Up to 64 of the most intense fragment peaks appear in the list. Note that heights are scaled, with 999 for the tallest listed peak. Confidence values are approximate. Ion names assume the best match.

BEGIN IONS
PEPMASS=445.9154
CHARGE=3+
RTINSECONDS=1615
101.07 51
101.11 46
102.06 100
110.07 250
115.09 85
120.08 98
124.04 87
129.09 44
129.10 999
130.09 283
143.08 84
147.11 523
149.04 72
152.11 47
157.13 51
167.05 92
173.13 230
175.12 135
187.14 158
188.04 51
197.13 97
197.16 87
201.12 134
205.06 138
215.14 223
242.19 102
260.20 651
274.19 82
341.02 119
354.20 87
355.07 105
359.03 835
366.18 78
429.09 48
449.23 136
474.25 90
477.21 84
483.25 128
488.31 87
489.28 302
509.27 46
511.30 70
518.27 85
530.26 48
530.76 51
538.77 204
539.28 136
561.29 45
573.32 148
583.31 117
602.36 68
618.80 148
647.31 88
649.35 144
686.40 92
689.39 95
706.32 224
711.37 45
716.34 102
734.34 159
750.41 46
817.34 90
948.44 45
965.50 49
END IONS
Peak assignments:
147.11 → y1
260.20 → y2
488.31 → y4
965.50 → y8
483.25 → y8++
242.19 → b2
583.31 → b5
711.37 → b6
538.77 → b9++
129.10 → y1-H2O
130.09 → y1-NH3
474.25 → y8-H2O++
354.20 → b3-NH3
530.26 → b9-NH3++
101.11 → a1
366.18 → int(HLD)
706.32 → int(PDQHLD)
101.07 → imm Q
102.06 → imm E
110.07 → imm H
Match: KLEPDQHLDIK, 0.99
Modifications: none
Formula: C59H98N16O19
Calculated monoisotopic mass: 1334.7194 Da

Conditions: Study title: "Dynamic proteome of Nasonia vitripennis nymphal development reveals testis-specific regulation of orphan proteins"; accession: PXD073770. Taxonomy: Nasonia vitripennis. Proteins were proteolysed with trypsin. Recorded on Q Exactive HF.